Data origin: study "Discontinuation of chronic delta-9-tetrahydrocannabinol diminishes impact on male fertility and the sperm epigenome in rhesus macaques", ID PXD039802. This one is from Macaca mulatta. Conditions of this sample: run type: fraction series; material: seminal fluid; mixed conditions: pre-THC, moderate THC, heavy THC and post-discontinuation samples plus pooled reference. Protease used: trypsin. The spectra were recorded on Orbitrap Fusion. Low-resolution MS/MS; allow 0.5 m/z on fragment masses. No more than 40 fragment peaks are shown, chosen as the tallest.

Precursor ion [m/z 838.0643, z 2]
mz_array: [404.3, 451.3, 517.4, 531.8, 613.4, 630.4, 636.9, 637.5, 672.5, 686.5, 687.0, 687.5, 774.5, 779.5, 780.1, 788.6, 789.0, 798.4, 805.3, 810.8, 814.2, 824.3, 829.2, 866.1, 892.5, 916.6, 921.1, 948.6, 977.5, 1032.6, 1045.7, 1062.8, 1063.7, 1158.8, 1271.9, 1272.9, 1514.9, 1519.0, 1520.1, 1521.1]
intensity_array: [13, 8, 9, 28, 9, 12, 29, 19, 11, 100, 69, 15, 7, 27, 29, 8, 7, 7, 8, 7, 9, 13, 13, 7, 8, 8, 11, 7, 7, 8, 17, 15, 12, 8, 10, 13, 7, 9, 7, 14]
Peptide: [+304.2071]-VIIK[+304.2071]PLVWV (confidence 99%)
Precursor error: +2.8 ppm
Matched intensity: 45%
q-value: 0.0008
Protein match: Pentraxin family member (APCS, F7H1V9)
Position in protein: 215-223
Organism: Macaca mulatta
Explained peaks: 404.3 (b1), 517.4 (b2), 531.8 (b4++), 613.4 (y5), 630.4 (b3), 686.5 (b7++), 779.5 (b8++), 829.2 (prec-H2O++), 1045.7 (y6), 1062.8 (b4), 1063.7 (b4 13C), 1158.8 (y7), 1271.9 (y8), 1272.9 (b6)